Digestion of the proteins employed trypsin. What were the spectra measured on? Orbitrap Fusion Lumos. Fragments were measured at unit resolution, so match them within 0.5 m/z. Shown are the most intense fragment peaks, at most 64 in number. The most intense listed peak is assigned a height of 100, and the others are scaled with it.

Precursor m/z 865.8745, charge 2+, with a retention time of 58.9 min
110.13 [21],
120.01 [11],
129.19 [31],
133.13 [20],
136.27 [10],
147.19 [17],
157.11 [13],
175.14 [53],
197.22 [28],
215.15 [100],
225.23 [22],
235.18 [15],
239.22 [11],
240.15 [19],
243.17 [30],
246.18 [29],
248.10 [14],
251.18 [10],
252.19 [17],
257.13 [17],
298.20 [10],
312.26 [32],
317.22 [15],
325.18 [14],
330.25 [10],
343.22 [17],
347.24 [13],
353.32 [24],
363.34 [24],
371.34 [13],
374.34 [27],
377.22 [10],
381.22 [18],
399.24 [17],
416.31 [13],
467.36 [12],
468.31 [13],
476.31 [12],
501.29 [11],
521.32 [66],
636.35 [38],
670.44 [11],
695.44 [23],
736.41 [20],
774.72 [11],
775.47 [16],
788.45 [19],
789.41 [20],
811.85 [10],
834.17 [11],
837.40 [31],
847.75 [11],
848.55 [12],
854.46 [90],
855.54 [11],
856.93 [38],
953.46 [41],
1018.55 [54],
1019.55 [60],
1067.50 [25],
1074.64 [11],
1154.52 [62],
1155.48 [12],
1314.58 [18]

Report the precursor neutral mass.
A neutral mass of 1729.734 Da follows from (m/z − 1.00728) × 2.

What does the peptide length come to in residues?
14 amino acid residues.

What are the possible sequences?
  EISSC[Carbamidomethyl]SNVW[Dioxidation]DFQAR (good, 90%)

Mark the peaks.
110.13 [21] ?,
120.01 [11] immonium F,
129.19 [31] ?,
133.13 [20] ?,
136.27 [10] ?,
147.19 [17] ?,
157.11 [13] y1-H2O,
175.14 [53] y1,
197.22 [28] ?,
215.15 [100] a2,
225.23 [22] b2-H2O,
235.18 [15] ?,
239.22 [11] ?,
240.15 [19] ?,
243.17 [30] b2,
246.18 [29] y2,
248.10 [14] ?,
251.18 [10] ?,
252.19 [17] ?,
257.13 [17] ?,
298.20 [10] ?,
312.26 [32] b3-H2O,
317.22 [15] ?,
325.18 [14] ?,
330.25 [10] b3,
343.22 [17] ?,
347.24 [13] ?,
353.32 [24] ?,
363.34 [24] ?,
371.34 [13] ?,
374.34 [27] y3,
377.22 [10] ?,
381.22 [18] ?,
399.24 [17] b4-H2O,
416.31 [13] ?,
467.36 [12] ?,
468.31 [13] ?,
476.31 [12] ?,
501.29 [11] ?,
521.32 [66] y4,
636.35 [38] y5,
670.44 [11] ?,
695.44 [23] ?,
736.41 [20] ?,
774.72 [11] ?,
775.47 [16] ?,
788.45 [19] ?,
789.41 [20] ?,
811.85 [10] ?,
834.17 [11] ?,
837.40 [31] y6-NH3,
847.75 [11] ?,
848.55 [12] ?,
854.46 [90] y6,
855.54 [11] y6 isotope,
856.93 [38] precursor-H2O²⁺,
953.46 [41] y7,
1018.55 [54] ?,
1019.55 [60] ?,
1067.50 [25] y8,
1074.64 [11] ?,
1154.52 [62] y9,
1155.48 [12] y9 isotope,
1314.58 [18] y10